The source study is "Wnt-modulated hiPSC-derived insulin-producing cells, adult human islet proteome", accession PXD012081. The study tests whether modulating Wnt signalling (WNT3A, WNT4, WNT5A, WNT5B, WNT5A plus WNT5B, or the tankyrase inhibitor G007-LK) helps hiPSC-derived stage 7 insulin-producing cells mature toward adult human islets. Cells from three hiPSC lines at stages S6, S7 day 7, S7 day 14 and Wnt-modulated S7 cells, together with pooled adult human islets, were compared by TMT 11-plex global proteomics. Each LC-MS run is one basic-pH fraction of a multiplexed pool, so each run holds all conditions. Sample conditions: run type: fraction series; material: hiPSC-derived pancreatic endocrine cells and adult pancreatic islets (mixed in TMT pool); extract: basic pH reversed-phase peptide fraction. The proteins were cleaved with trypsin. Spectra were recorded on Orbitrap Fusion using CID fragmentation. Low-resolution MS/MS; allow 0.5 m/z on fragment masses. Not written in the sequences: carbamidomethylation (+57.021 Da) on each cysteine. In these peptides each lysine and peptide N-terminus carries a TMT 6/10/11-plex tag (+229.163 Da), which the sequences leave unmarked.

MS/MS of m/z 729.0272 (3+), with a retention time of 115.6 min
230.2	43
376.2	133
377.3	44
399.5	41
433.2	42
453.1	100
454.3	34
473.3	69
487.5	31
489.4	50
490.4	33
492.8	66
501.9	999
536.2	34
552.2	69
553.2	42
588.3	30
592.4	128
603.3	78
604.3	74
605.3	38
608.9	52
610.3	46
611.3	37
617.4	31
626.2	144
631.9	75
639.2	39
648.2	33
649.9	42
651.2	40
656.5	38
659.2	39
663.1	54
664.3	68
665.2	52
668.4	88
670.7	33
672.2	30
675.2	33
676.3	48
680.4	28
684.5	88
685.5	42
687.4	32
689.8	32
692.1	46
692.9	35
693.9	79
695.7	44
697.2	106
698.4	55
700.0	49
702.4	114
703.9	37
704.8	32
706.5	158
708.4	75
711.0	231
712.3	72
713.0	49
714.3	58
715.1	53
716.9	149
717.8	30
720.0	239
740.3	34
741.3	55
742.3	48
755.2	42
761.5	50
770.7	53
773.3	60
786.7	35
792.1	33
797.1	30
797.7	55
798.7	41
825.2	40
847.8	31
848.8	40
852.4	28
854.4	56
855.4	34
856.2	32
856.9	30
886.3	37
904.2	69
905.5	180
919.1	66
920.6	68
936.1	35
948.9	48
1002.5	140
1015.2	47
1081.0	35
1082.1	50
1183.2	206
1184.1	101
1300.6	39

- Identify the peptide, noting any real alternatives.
    SGISMDDFTPPGSGACK: confident, 99%

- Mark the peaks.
    376.2 y1
  377.3 y1 iso1
  453.1 y7(2+)
  501.9 y8(2+)
  536.2 y2
  592.4 b9(2+)
  626.2 y10(2+)
  664.3 y4
  905.5 y7
  1002.5 y8

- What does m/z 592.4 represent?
  The peak at m/z 592.4 is b9(2+): the first 9 residues (SGISMDDFT), charge 2+.

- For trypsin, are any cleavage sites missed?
  No site was missed.

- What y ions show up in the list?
  y1, y2, y4, y7, y8 and y10.

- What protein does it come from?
  Peroxynitrite isomerase THAP4 (THAP4, Q8WY91), residues 214 to 230.